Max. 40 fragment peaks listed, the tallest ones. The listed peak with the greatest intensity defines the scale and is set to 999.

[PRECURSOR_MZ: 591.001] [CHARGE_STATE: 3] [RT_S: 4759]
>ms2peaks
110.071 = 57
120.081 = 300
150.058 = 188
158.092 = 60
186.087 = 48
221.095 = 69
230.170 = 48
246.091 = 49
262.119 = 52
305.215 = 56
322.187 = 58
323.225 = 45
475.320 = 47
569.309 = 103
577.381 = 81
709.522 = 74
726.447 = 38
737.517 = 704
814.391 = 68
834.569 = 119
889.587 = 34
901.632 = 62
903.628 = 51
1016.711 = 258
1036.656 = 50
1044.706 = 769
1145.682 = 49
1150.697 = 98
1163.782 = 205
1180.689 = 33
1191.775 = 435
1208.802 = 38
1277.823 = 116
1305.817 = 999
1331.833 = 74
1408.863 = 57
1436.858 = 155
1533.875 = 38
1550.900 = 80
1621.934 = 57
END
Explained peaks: 120.081 [immonium F], 150.058 [y1], 158.092 [int NA-CO], 186.087 [int NA], 221.095 [y2], 246.091 [int NM], 262.119 [int FN], 305.215 [whole tag], 569.309 [int PPLFN], 709.522 [a1], 737.517 [b1], 834.569 [b2], 903.628 [a3], 1016.711 [a4], 1044.706 [b4], 1163.782 [a5], 1191.775 [b5], 1277.823 [a6], 1305.817 [b6], 1408.863 [a7], 1436.858 [b7], 1533.875 [b8-NH3], 1550.900 [b8], 1621.934 [b9]
Suggested sequence: (tmtpro)-K(tmtpro)PPLFNMNAM
ID confidence: 99%
PTMs: a TMTpro tag on the N-terminus and a TMTpro tag on K1
Formula: C68[13C]14H133N15[15N]4O19S2
Calculated monoisotopic mass: 1769.9818 Da
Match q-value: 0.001
Specificity: one end was not made by the enzyme

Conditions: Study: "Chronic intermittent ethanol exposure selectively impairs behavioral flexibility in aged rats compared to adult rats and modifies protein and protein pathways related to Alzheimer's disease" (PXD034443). The sample was taken from Rattus norvegicus. Recorded for this sample: material: hippocampus; time: young adult (8 weeks old at start); tmt mix: ethanol gavage and water gavage rats; fraction: 21. For digestion, trypsin was used. Spectra were acquired on Q Exactive HF.